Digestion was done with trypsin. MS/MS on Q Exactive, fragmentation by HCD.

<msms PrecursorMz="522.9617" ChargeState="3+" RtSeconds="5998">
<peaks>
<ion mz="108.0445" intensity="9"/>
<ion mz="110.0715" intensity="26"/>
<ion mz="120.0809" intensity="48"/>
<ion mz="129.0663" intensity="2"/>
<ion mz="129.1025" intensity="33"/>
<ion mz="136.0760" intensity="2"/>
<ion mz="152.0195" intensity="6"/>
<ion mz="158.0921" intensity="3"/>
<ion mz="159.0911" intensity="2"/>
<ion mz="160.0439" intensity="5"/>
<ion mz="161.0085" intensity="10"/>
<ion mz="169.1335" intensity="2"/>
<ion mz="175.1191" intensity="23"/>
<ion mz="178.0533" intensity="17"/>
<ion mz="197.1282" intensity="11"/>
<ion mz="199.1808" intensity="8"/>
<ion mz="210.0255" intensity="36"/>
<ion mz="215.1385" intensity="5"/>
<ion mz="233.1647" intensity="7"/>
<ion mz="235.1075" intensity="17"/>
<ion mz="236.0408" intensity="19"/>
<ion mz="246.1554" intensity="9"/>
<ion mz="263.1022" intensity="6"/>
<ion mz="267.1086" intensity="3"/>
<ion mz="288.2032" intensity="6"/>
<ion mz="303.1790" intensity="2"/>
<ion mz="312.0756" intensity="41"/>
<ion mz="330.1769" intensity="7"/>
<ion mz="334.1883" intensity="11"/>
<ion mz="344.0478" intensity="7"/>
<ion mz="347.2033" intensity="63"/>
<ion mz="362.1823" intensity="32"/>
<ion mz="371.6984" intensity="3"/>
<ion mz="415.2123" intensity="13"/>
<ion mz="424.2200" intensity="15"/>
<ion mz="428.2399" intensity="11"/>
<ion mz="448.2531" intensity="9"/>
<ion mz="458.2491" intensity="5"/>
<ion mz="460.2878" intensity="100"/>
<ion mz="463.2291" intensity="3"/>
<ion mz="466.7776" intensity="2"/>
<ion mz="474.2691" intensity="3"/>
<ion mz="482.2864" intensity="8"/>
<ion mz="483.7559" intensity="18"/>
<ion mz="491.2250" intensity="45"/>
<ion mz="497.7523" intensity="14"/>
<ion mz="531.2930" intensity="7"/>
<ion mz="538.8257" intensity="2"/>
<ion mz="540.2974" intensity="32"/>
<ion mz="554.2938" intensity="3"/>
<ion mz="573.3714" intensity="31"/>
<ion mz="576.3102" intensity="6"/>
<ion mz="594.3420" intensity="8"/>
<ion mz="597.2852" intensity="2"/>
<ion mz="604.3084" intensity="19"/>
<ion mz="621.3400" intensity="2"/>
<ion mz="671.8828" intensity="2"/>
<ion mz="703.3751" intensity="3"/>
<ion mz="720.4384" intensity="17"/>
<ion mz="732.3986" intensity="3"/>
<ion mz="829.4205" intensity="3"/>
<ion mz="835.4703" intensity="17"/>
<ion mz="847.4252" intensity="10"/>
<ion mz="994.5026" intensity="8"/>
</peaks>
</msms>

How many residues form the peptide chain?
The peptide is 13 residues long.

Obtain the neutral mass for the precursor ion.
From (m/z − 1.00728) × 3 we get 1565.863 Da.

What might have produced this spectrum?
[-17.0265]-QIHEIKDFLITAR 0.99

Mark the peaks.
110.0715 H immonium | 120.0809 F immonium | 158.0921 y1-NH3 | 175.1191 y1 | 197.1282 a2 | 215.1385 int(IT) | 235.1075 int(DF-CO) | 246.1554 y2 | 263.1022 int(DF) | 267.1086 int(HE) | 330.1769 y3-NH3 | 334.1883 a3 | 347.2033 y3 | 362.1823 b3 | 415.2123 b7-H2O++ | 424.2200 b7++ | 448.2531 y11+++ | 460.2878 y4 | 463.2291 a4 | 482.2864 y8++ | 491.2250 b4 | 497.7523 b8++ | 538.8257 y9++ | 554.2938 b9++ | 573.3714 y5 | 576.3102 a5 | 594.3420 y10-H2O++ | 604.3084 b5 | 671.8828 y11++ | 720.4384 y6 | 732.3986 b6 | 829.4205 b7-H2O | 835.4703 y7 | 847.4252 b7 | 994.5026 b8